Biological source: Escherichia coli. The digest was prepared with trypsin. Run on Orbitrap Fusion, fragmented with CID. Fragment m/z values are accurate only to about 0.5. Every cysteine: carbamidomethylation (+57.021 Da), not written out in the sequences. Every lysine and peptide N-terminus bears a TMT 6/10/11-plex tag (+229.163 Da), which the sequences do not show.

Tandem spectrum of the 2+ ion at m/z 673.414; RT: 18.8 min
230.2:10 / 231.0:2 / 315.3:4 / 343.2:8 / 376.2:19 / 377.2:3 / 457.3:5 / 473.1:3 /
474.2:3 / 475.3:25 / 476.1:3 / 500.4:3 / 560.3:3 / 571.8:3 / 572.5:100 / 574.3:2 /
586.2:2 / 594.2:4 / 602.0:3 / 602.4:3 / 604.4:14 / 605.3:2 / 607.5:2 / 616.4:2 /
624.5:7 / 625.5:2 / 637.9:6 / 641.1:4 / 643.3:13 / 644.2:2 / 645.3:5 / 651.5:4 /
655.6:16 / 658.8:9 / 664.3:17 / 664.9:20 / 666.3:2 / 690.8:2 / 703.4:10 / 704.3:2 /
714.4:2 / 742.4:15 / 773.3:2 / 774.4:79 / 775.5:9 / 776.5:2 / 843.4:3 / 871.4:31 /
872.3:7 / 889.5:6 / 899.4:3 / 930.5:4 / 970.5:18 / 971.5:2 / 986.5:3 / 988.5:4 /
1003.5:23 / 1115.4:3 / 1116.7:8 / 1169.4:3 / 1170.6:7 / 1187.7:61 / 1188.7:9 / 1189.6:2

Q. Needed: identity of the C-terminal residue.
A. K = lysine.

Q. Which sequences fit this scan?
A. {"LNDAVEVK": "99%"}

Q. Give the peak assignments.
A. b3 (572.5) | y5 (774.4) | b6 (871.4) | y2 (475.3) | y7 (1003.5) | y1 (376.2) | b7 (970.5) | p-18^2 (664.3) | b5 (742.4) | y3 (604.4) | b4 (643.3) | y4 (703.4) | y5 M+1 (775.5) | b1 (343.2) | b6 M+1 (872.3) | y6 (889.5) | a1 (315.3) | y2 M+1 (476.1) | y7-17 (986.5) | y1 M+1 (377.2) | b7 M+1 (971.5) | y4 M+1 (704.3) | b4 M+1 (644.2) | y3 M+1 (605.3) | a5 (714.4)

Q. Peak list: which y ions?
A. y1, y2, y3, y4, y5, y6 and y7.